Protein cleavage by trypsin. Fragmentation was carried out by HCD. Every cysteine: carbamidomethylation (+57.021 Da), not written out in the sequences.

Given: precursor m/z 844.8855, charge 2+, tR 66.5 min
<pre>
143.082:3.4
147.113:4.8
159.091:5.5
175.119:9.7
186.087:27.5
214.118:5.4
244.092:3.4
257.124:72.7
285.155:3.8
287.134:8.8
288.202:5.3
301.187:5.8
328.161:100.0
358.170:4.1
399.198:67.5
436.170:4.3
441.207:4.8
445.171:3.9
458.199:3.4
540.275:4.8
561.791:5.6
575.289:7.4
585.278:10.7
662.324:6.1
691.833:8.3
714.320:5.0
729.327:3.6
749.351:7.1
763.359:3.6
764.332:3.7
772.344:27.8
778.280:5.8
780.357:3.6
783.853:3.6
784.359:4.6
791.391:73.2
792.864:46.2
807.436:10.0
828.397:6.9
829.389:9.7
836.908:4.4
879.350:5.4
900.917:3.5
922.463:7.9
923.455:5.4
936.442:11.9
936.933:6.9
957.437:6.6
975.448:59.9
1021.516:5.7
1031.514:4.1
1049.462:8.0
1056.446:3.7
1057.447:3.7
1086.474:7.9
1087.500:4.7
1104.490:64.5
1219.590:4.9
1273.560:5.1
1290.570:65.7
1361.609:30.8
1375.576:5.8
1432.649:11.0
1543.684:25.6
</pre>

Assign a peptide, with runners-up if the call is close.
[+43.0058]-AAAAAWEEPSSGNGTAR
Estimated confidence: confident, 99%
Runners-up: none in contention

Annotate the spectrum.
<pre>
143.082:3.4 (int(AA))
147.113:4.8 (?)
159.091:5.5 (imm W)
175.119:9.7 (y1)
186.087:27.5 (b2)
214.118:5.4 (int(AAA))
244.092:3.4 (?)
257.124:72.7 (b3)
285.155:3.8 (int(AAAA))
287.134:8.8 (?)
288.202:5.3 (?)
301.187:5.8 (?)
328.161:100.0 (b4)
358.170:4.1 (?)
399.198:67.5 (b5)
436.170:4.3 (?)
441.207:4.8 (?)
445.171:3.9 (int(WEE))
458.199:3.4 (int(AAWE))
540.275:4.8 (?)
561.791:5.6 (?)
575.289:7.4 (y6)
585.278:10.7 (b6)
662.324:6.1 (y7)
691.833:8.3 (?)
714.320:5.0 (b7)
729.327:3.6 (?)
749.351:7.1 (y8)
763.359:3.6 (?)
764.332:3.7 (?)
772.344:27.8 (?)
778.280:5.8 (?)
780.357:3.6 (?)
783.853:3.6 (?)
784.359:4.6 (?)
791.391:73.2 (?)
792.864:46.2 (?)
807.436:10.0 (?)
828.397:6.9 (y9-H2O)
829.389:9.7 (?)
836.908:4.4 (?)
879.350:5.4 (?)
900.917:3.5 (?)
922.463:7.9 (?)
923.455:5.4 (?)
936.442:11.9 (?)
936.933:6.9 (?)
957.437:6.6 (y10-H2O)
975.448:59.9 (y10)
1021.516:5.7 (?)
1031.514:4.1 (?)
1049.462:8.0 (?)
1056.446:3.7 (?)
1057.447:3.7 (?)
1086.474:7.9 (y11-H2O)
1087.500:4.7 (?)
1104.490:64.5 (y11)
1219.590:4.9 (?)
1273.560:5.1 (?)
1290.570:65.7 (y12)
1361.609:30.8 (y13)
1375.576:5.8 (?)
1432.649:11.0 (y14)
1543.684:25.6 (?)
</pre>

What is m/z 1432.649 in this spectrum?
That peak, m/z 1432.649, is y14: the last 14 residues (AAWEEPSSGNGTAR), charge 1+.

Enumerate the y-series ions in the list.
y1, y6, y7, y8, y10, y11, y12, y13 and y14.